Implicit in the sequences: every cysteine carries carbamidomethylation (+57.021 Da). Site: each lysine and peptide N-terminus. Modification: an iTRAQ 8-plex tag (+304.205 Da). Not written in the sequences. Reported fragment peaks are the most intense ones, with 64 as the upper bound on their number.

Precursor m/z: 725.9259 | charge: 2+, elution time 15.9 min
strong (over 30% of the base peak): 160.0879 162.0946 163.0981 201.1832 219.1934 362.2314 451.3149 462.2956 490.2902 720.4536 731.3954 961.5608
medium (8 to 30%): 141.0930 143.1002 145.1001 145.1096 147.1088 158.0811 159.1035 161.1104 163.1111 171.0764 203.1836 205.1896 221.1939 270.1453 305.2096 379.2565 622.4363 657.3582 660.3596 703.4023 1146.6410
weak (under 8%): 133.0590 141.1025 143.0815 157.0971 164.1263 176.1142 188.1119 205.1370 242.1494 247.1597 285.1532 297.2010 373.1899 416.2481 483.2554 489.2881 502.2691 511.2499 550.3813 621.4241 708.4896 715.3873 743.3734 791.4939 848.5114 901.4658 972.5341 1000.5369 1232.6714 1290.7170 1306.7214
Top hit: GQP(ox)GAP(ox)GVK
Confidence: medium, 75%
Not ruled out: another sequence or form (very low, 25%)
Precursor neutral mass: 1449.837 Da
Fragment matches: 270.15 (internal-P(ox)GV); 305.21 (tag ion); 362.23 (b1+); 416.25 (y6-NH3++); 451.31 (y1+); 462.30 (a2+); 490.29 (b2+); 511.25 (internal-P(ox)GAP(ox)GV); 550.38 (y2+); 660.36 (b4+); 703.40 (a5+); 720.45 (y4+); 731.40 (b5+); 791.49 (y5+); 848.51 (y6+); 901.47 (b7+); 961.56 (y7+); 972.53 (a8+); 1000.54 (b8+)

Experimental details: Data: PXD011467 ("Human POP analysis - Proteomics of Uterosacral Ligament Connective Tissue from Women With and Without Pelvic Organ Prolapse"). The sample derives from Homo sapiens. Sample conditions: material: uterosacral ligament connective tissue. The proteins had been digested by trypsin. Instrument | Q Exactive.